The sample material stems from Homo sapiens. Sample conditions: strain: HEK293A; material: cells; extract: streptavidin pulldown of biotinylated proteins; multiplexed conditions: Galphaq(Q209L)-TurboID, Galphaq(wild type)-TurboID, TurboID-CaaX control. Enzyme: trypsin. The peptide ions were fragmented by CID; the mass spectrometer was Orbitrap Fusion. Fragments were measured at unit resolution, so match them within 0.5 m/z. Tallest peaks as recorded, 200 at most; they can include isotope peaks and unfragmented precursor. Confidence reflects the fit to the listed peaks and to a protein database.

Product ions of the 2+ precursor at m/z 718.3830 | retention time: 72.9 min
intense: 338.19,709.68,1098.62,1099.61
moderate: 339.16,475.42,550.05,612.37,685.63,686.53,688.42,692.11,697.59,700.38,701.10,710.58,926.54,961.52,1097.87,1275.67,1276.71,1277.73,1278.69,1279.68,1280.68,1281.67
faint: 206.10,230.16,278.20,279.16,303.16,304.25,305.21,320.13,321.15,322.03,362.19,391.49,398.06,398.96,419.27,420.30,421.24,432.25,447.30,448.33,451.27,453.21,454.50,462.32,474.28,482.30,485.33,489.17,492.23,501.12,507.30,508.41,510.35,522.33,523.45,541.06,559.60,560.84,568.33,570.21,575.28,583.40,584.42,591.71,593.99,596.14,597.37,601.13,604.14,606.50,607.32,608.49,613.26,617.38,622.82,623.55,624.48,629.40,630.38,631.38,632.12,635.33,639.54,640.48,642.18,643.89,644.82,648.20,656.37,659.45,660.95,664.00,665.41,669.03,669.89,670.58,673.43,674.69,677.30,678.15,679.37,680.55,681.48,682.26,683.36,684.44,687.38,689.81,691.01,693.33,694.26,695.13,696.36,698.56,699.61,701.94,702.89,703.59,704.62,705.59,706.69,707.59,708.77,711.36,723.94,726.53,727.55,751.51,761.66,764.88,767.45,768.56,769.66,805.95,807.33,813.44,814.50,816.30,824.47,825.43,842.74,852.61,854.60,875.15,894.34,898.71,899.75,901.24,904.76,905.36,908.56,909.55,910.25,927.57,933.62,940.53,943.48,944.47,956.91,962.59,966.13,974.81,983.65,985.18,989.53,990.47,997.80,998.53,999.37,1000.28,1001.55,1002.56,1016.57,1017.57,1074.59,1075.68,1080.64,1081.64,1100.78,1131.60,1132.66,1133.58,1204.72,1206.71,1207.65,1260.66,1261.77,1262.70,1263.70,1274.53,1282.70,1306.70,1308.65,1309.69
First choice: (tmtpro)-GIHNSIGDYR [confident]
PTMs: a TMTpro tag on the N-terminus
Error: -1.8 ppm
Share of listed intensity explained: 45%
Cleavages seen: 9 of 9
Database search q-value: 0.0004
Protein's organism: Homo sapiens
Neutral mass: 1434.751 Da
Stretches of unproven order: none
Peak assignments: 321.15 y2-NH3, 338.19 y2, 362.19 b1, 447.30 a2, 475.42 b2, 612.37 b3, 613.26 b3 M+1, 709.68 p-H2O 2+, 726.53 b4, 727.55 b4 M+1, 813.44 b5, 814.50 b5 M+1, 824.47 y7, 825.43 y7 M+1, 908.56 b6-H2O, 926.54 b6, 927.57 b6 M+1, 961.52 y8, 962.59 y8 M+1, 983.65 b7, 1080.64 b8-H2O, 1081.64 b8-NH3, 1098.62 b8, 1099.61 b8 M+1, 1261.77 b9